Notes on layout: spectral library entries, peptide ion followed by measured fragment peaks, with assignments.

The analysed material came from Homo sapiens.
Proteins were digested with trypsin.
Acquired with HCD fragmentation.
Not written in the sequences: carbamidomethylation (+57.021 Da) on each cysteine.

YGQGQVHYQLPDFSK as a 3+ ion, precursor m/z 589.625
110.072,0.04 "Imm-H"
120.081,0.06 "Imm-F"
125.719,0.03
129.103,0.06 "y1-H2O"
133.086,0.10
136.076,1.00 "Imm-Y"
147.114,0.05 "y1"
157.134,0.08
172.060,0.05
186.089,0.07 "internal GQ"
221.092,0.08 "b2"
228.114,0.05
228.135,0.07 "internal QV"
231.799,0.05
234.145,0.06 "y2"
243.622,0.05
245.080,0.07
278.570,0.05
381.214,0.11 "y3"
454.974,0.23
567.783,0.09 "y9++"
568.294,0.06
593.293,0.31 "y5"
709.855,0.10 "y12++"
765.389,0.10
793.444,0.10
794.383,0.09
802.396,0.25 "y14++"
834.443,0.08 "y7"
951.535,0.07
997.510,0.08 "y8"
1011.494,0.08
1134.581,0.08
1603.738,0.08 "b14-NH3"
P(correct): 99%